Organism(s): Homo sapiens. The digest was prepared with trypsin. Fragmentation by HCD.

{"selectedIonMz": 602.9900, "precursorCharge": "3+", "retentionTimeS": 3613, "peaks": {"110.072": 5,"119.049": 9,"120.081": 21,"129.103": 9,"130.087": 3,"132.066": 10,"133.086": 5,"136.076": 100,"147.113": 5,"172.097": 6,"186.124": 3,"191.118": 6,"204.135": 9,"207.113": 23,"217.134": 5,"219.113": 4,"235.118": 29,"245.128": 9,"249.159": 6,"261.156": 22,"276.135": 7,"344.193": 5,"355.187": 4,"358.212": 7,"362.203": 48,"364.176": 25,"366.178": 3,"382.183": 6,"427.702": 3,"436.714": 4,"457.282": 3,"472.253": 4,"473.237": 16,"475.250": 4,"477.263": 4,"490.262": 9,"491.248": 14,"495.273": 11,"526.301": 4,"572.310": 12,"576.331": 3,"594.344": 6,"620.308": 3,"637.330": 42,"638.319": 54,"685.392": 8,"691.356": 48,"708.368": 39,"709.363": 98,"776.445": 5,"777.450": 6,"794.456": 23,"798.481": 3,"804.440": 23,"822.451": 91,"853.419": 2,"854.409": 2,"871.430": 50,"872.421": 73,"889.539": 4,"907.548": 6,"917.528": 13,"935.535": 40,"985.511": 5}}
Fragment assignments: 147.113 [y1 +K]; 204.135 [y2 +G]; 261.156 [y3 +G]; 362.203 [y4 +T]; 490.262 [y5 +Q]; 637.330 [y6 +F]; 708.368 [y7 +A]; 871.430 [y8 +Y]; 235.118 [b2 +HP]; 495.273 [b4 +FI]; 594.344 [b5 +V]; 709.363 [b6 +D]; 355.187 [b6 2+]; 822.451 [b7 +L]; 935.535 [b8 +I]; 129.103 [y1-H2O]; 130.087 [y1-NH3]; 186.124 [y2-H2O]; 344.193 [y4-H2O]; 472.253 [y5-H2O]; 473.237 [y5-NH3]; 620.308 [y6-NH3]; 853.419 [y8-H2O]; 854.409 [y8-NH3]; 427.702 [y8-NH3 2+]; 364.176 [b3-H2O]; 477.263 [b4-H2O]; 576.331 [b5-H2O]; 691.356 [b6-H2O]; 804.440 [b7-H2O]; 917.528 [b8-H2O]; 794.456 [a7]; 191.118 [int AF-CO]; 217.134 [int PF-CO]; 219.113 [int AF]; 245.128 [int PF]; 276.135 [int FQ]; 358.212 [int PFI]; 457.282 [int PFIV]; 572.310 [int PFIVD]; 685.392 [int PFIVDL]; 110.072 [imm. H]; 120.081 [imm. F]; 136.076 [imm. Y]
Interpretation: HPFIVDLIYAFQTGGK via the M+1 peak
Certainty: 0.90
Intensity explained: 78%
Species: Homo sapiens
Observed mass: 1805.948 Da (M+1 peak)